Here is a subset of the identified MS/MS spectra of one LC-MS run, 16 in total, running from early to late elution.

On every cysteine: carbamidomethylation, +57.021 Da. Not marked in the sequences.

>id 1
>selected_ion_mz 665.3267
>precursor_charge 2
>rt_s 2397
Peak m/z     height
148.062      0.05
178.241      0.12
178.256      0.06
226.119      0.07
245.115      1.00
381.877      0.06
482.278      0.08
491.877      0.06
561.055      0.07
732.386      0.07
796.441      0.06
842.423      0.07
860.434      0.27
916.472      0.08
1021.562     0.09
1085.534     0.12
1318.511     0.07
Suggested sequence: AGM[+15.9949]TNLKQPQPE (prob. 90%)
PTMs: oxidation on M3
Calculated mass: 1328.6395 Da
Intensity explained: 66%
Backbone bonds with an ion: 3 of 11
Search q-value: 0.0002
Taxon: Caenorhabditis elegans
Peak annotations:
- y2, 245.115
- b8, 860.434
- b10, 1085.534
- b8-H2O, 842.423
- int. QP, 226.119
- y1, 148.062

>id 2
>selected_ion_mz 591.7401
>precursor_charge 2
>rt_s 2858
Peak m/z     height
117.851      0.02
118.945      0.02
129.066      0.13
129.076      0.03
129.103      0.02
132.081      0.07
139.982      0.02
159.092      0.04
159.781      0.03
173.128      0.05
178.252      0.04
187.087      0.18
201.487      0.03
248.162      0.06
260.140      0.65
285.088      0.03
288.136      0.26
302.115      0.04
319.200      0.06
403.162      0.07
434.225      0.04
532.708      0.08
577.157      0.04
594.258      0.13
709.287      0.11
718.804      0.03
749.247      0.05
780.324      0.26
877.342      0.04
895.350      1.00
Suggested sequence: TWDADCDATK (prob. 99%)
PTMs: only the fixed ones
Calculated mass: 1181.4659 Da
Intensity explained: 79%
Backbone bonds with an ion: 7 of 9
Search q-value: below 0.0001
Taxon: Caenorhabditis elegans
Peak annotations:
- y8, 895.350
- a2, 260.140
- b2, 288.136
- y7, 780.324
- y5, 594.258
- y6, 709.287
- y9-NH3²⁺, 532.708
- b3, 403.162
- y2, 248.162
- y3, 319.200
- y8-H2O, 877.342
- y4, 434.225
- int. WD, 302.115
- immonium W, 159.092
- y1-H2O, 129.103

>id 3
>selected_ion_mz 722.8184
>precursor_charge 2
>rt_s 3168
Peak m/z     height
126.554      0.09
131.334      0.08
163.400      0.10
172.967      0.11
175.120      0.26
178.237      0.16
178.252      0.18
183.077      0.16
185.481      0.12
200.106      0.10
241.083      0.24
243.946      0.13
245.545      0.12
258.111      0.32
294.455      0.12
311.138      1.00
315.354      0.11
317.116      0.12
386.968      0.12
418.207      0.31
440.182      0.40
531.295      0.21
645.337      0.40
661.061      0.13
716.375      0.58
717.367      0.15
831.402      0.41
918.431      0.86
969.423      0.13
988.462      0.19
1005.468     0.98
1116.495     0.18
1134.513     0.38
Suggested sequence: [-17.0265]-QAQESSDANLNER (prob. 99%)
PTMs: cyclisation to pyroglutamate on the N-terminus
Calculated mass: 1443.6226 Da
Intensity explained: 73%
Backbone bonds with an ion: 10 of 12
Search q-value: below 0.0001
Taxon: Caenorhabditis elegans
Peak annotations:
- b3, 311.138
- y9, 1005.468
- y8, 918.431
- y6, 716.375
- y7, 831.402
- b4, 440.182
- y5, 645.337
- y10, 1134.513
- int. QE, 258.111
- y3, 418.207
- y1, 175.120
- y4, 531.295
- y10-H2O, 1116.495
- b2, 183.077
- int. AQ, 200.106

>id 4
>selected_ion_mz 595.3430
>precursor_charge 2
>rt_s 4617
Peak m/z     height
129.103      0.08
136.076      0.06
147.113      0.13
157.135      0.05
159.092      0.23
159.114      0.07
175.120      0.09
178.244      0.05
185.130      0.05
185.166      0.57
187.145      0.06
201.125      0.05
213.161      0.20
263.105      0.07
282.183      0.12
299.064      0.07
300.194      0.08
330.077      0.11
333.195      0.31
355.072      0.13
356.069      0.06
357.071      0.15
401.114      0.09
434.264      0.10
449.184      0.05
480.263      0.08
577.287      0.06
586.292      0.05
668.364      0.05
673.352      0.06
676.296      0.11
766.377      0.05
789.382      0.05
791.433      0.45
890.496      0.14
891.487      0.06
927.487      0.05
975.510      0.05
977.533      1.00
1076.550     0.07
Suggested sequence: VISVGSNVSSIK (prob. 90%)
PTMs: none
Calculated mass: 1188.6714 Da
Intensity explained: 56%
Backbone bonds with an ion: 5 of 11
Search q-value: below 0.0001
Taxon: Caenorhabditis elegans
Peak annotations:
- y10, 977.533
- a2, 185.166
- y8, 791.433
- b2, 213.161
- y9, 890.496
- y1, 147.113
- b3-H2O, 282.183
- y4, 434.264
- y1-H2O, 129.103
- y10-H2O²⁺, 480.263
- b3, 300.194
- int. IS, 201.125

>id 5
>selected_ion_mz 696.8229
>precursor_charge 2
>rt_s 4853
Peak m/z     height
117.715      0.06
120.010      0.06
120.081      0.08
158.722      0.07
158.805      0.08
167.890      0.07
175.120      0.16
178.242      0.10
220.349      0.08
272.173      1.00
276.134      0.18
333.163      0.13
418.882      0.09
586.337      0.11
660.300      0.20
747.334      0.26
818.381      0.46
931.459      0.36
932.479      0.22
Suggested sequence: EGFQLASGSEDPR (prob. 90%)
PTMs: none
Calculated mass: 1391.6317 Da
Intensity explained: 71%
Backbone bonds with an ion: 6 of 12
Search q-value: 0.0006
Taxon: Caenorhabditis elegans
Peak annotations:
- y2, 272.173
- y8, 818.381
- y9, 931.459
- y7, 747.334
- y6, 660.300
- int. FQ, 276.134
- y1, 175.120
- immonium F, 120.081

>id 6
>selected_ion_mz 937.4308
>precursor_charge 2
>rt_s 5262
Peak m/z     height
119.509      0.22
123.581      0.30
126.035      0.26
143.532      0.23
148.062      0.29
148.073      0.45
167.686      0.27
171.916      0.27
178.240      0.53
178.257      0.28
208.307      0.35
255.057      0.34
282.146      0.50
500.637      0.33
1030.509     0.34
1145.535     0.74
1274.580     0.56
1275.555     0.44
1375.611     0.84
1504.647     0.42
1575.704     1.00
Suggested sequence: QAVAETEDSYSQLYNR (prob. 90%)
PTMs: none
Calculated mass: 1872.8490 Da
Intensity explained: 49%
Backbone bonds with an ion: 6 of 15
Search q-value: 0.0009
Taxon: Caenorhabditis elegans
Peak annotations:
- y13, 1575.704
- y11, 1375.611
- y9, 1145.535
- y10, 1274.580
- b3-NH3, 282.146
- y12, 1504.647
- y8, 1030.509

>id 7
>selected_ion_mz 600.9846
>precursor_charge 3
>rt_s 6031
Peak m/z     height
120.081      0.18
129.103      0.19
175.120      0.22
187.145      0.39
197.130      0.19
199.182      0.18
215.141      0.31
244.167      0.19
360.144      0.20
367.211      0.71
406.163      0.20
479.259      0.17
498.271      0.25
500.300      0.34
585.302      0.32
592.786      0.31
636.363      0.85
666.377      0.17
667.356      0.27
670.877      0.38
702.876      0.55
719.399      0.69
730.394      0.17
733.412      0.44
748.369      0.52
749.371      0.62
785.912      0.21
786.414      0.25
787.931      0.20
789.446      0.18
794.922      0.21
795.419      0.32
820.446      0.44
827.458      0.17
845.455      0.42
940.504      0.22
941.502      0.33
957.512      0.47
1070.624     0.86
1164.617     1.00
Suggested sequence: RVPFPTQNIYSPPER (prob. 90%)
PTMs: none
Calculated mass: 1799.9319 Da
Intensity explained: 14%
Backbone bonds with an ion: 6 of 14
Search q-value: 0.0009
Taxon: Caenorhabditis elegans
Peak annotations:
- y6, 748.369
- b4, 500.300
- y5, 585.302
- y4, 498.271
- b8, 940.504
- y1, 175.120
- immonium F, 120.081

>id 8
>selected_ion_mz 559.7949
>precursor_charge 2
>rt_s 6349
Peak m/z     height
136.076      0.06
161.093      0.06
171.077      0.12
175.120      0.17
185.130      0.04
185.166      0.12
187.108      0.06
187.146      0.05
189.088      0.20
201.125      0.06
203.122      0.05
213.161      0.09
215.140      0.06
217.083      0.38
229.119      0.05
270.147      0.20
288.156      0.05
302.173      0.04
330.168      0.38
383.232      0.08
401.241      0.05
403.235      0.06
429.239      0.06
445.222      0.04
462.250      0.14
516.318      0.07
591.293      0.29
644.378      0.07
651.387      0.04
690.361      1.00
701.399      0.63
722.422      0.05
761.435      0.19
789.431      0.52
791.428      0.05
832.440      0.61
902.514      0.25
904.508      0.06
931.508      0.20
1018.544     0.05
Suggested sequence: TDLVVETWR (prob. 99%)
PTMs: none
Calculated mass: 1117.5768 Da
Intensity explained: 57%
Backbone bonds with an ion: 6 of 8
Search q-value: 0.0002
Taxon: Caenorhabditis elegans
Peak annotations:
- y5, 690.361
- y6, 789.431
- b3, 330.168
- b2, 217.083
- y4, 591.293
- y7, 902.514
- a2, 189.088
- y1, 175.120
- y3, 462.250
- int. LV-CO, 185.166
- int. LV, 213.161
- b4, 429.239
- int. DL-CO, 201.125
- int. DL, 229.119
- a4, 401.241
- y3-NH3, 445.222
- a3, 302.173
Probably mixed in: TSVMGQILDR (2+, m/z 560.30): b3 288.156, y3 403.235, y4 516.318, y5 644.378, y6 701.399, y7 832.440, y8 931.508, y9 1018.544

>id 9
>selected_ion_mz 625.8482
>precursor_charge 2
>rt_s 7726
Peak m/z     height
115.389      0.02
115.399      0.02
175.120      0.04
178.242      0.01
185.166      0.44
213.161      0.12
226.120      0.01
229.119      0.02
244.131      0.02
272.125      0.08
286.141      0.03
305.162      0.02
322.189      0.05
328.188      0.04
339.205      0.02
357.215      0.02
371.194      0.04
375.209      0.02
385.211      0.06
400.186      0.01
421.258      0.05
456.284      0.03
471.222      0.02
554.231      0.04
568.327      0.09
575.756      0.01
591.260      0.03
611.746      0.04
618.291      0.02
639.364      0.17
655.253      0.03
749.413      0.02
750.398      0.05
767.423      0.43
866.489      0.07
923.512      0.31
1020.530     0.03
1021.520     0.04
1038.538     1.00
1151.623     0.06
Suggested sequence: VIDGVQAFVFR (prob. 99%)
PTMs: none
Calculated mass: 1249.6819 Da
Intensity explained: 89%
Backbone bonds with an ion: 10 of 10
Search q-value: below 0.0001
Peak annotations:
- y9, 1038.538
- a2, 185.166
- y6, 767.423
- y8, 923.512
- y5, 639.364
- b2, 213.161
- y4, 568.327
- int. DGV, 272.125
- y7, 866.489
- b4, 385.211
- y10, 1151.623
- y6-NH3, 750.398
- y3, 421.258
- y2, 322.189
- y1, 175.120
- y9-NH3, 1021.520
- b3, 328.188
- y9-H2O, 1020.530
- int. IDG, 286.141
- a4, 357.215
- int. ID, 229.119
- y2-NH3, 305.162
- int. DGVQ, 400.186

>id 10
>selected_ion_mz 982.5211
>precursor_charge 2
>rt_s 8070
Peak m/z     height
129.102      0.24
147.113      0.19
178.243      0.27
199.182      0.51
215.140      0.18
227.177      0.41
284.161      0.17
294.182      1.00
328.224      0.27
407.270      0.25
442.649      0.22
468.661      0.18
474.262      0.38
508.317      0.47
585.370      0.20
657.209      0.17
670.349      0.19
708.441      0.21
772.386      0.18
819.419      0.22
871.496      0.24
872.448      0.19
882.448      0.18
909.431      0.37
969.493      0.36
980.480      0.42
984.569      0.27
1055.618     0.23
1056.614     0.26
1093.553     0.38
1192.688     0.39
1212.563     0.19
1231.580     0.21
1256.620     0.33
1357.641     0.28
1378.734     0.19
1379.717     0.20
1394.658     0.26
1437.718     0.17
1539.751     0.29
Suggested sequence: LLTEEGEHALYTVTLFK (prob. 99%)
PTMs: none
Calculated mass: 1963.0302 Da
Intensity explained: 67%
Backbone bonds with an ion: 13 of 16
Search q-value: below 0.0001
Taxon: Caenorhabditis elegans
Peak annotations:
- y2, 294.182
- a2, 199.182
- y4, 508.317
- b9, 980.480
- b2, 227.177
- y10, 1192.688
- b10, 1093.553
- b8, 909.431
- b11, 1256.620
- b14-H2O, 1539.751
- b12, 1357.641
- y8, 984.569
- b3, 328.224
- y9 M+1, 1056.614
- y3, 407.270
- y7, 871.496
- y1-H2O, 129.102
- y9, 1055.618
- y6, 708.441
- y12, 1378.734
- y1, 147.113
- b7, 772.386
- int. LT, 215.140

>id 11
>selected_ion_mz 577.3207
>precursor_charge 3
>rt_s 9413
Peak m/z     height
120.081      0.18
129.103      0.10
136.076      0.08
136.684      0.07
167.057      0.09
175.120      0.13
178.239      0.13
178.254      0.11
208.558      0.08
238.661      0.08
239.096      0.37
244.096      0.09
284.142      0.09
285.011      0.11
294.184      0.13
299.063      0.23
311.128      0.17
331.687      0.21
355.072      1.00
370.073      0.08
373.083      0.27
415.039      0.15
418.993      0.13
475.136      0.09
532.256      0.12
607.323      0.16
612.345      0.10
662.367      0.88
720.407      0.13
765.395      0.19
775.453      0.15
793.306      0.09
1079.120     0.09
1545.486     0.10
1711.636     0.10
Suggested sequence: GVDQLVETIIPYNLR (prob. 90%)
PTMs: none
Calculated mass: 1728.9410 Da
Intensity explained: 26%
Backbone bonds with an ion: 4 of 14
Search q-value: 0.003
Taxon: Caenorhabditis elegans
Peak annotations:
- y5, 662.367
- y5²⁺, 331.687
- y6, 775.453
- y1, 175.120
- a2, 129.103
- b6, 612.345
- immonium Y, 136.076

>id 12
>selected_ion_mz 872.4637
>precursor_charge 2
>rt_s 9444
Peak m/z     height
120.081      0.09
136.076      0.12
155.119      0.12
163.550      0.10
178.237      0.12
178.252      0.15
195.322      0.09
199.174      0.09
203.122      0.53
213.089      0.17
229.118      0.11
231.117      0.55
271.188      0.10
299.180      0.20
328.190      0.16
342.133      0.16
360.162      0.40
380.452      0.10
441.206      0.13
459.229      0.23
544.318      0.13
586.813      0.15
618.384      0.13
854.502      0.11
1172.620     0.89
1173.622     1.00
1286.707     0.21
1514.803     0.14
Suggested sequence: VMLDLPDEVNSLLSAK (prob. 90%)
PTMs: none
Calculated mass: 1742.9124 Da
Intensity explained: 63%
Backbone bonds with an ion: 4 of 15
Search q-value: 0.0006
Taxon: Caenorhabditis elegans
Peak annotations:
- y11 M+1, 1173.622
- y11, 1172.620
- b2, 231.117
- a2, 203.122
- int. MLD, 360.162
- b4, 459.229
- int. PDE, 342.133
- y11²⁺, 586.813
- y6, 618.384

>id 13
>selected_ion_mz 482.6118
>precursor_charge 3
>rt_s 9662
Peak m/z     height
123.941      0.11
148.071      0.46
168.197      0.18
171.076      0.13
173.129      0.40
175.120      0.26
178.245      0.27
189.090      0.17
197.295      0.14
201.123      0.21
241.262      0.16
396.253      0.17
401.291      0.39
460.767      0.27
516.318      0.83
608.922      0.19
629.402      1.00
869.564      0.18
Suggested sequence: TVSTVDTLLDLLR (prob. 90%)
PTMs: none
Calculated mass: 1444.8137 Da
Intensity explained: 61%
Backbone bonds with an ion: 5 of 12
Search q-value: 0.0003
Taxon: Caenorhabditis elegans
Peak annotations:
- y5, 629.402
- y4, 516.318
- a2, 173.129
- y3, 401.291
- y1, 175.120
- b2, 201.123
- int. ST, 189.090
- int. ST-H2O, 171.076

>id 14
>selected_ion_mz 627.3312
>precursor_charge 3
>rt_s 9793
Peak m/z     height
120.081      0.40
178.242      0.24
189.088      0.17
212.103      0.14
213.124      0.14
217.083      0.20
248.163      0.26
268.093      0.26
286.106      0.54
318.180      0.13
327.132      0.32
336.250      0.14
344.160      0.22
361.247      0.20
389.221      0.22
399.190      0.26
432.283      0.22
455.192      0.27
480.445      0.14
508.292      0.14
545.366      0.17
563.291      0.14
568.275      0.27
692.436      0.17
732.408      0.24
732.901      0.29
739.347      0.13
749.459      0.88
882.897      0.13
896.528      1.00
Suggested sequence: DTSLPNDQLFGFLAITK (prob. 99%)
PTMs: none
Calculated mass: 1878.9727 Da
Intensity explained: 74%
Backbone bonds with an ion: 9 of 16
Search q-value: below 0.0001
Taxon: Caenorhabditis elegans
Peak annotations:
- y8, 896.528
- y7, 749.459
- b3-H2O, 286.106
- immonium F, 120.081
- int. PND, 327.132
- int. PNDQL, 568.275
- int. PNDQ, 455.192
- b4-H2O, 399.190
- y2, 248.163
- y13²⁺, 732.408
- int. QLF, 389.221
- y4, 432.283
- b2, 217.083
- y3, 361.247
- y6, 692.436
- y5, 545.366
- a2, 189.088
- int. PN, 212.103

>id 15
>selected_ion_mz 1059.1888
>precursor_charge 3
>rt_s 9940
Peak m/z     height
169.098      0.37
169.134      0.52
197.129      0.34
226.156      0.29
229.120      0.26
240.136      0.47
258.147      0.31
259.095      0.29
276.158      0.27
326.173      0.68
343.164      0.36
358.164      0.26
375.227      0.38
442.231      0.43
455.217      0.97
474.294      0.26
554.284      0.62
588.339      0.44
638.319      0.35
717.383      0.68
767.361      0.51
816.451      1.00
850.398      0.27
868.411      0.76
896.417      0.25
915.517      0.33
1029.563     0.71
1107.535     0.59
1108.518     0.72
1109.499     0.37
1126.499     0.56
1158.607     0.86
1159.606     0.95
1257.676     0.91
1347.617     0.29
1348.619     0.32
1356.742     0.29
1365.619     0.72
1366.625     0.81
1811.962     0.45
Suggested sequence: EEPKDEPAETPAAPVEEVVENVVENVVEK (prob. 99%)
PTMs: none
Calculated mass: 3174.5456 Da
Intensity explained: 86%
Backbone bonds with an ion: 15 of 28
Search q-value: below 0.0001
Taxon: Caenorhabditis elegans
Peak annotations:
- y7, 816.451
- int. PVEE, 455.217
- y10 M+1, 1159.606
- y11, 1257.676
- y10, 1158.607
- b13 M+1, 1366.625
- a8, 868.411
- b13, 1365.619
- y9, 1029.563
- int. PVE, 326.173
- y6, 717.383
- int. PVEEV, 554.284
- b10, 1126.499
- int. PV-CO, 169.134
- int. PAA, 240.136
- y5, 588.339
- int. VVEN, 442.231
- y3, 375.227
- int. PA, 169.098
- int. VEN, 343.164
- int. PKDEPA, 638.319
- int. PV, 197.129
- y8, 915.517
- b13-H2O M+1, 1348.619
- y2-H2O, 258.147
- b2, 259.095
- b13-H2O, 1347.617
- y12, 1356.742
- int. PK, 226.156
- y2, 276.158
- int. VE, 229.120
- y4, 474.294
- int. VEE, 358.164
- b8, 896.417

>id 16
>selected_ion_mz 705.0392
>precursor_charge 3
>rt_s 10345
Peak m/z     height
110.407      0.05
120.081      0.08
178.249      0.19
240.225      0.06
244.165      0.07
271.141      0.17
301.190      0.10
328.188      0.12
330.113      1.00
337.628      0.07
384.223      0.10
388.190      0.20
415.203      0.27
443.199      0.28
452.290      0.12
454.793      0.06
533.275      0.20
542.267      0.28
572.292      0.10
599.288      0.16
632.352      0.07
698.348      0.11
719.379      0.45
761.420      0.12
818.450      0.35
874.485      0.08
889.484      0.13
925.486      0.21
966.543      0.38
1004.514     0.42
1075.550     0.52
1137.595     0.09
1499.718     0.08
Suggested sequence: [-17.0265]-QAM[+15.9949]LVGVNLLADAVSVTMGPK (prob. 99%)
PTMs: cyclisation to pyroglutamate on the N-terminus and oxidation on M3
Calculated mass: 2112.0959 Da
Intensity explained: 71%
Backbone bonds with an ion: 14 of 20
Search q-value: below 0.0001
Taxon: Caenorhabditis elegans
Peak annotations:
- b3, 330.113
- y11, 1075.550
- y7, 719.379
- y10, 1004.514
- y8, 818.450
- b5, 542.267
- b4, 443.199
- y4-NH3, 415.203
- b9, 925.486
- y5, 533.275
- int. GVN, 271.141
- b6, 599.288
- y9, 889.484
- y3, 301.190
- int. GVNL, 384.223
- y2, 244.165
- y6, 632.352

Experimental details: Source species: Caenorhabditis elegans. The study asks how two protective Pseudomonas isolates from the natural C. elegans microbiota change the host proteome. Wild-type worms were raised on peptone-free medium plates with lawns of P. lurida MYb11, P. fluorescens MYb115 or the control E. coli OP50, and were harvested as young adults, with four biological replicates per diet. Conditions of this sample: material: whole body; genotype: wild type; treatment: Pseudomonas lurida MYb11; time: 12 h post L4 (young adult); medium: peptone-free medium plates. The protease used was trypsin. Note that the data were acquired on Orbitrap Fusion Lumos with HCD fragmentation.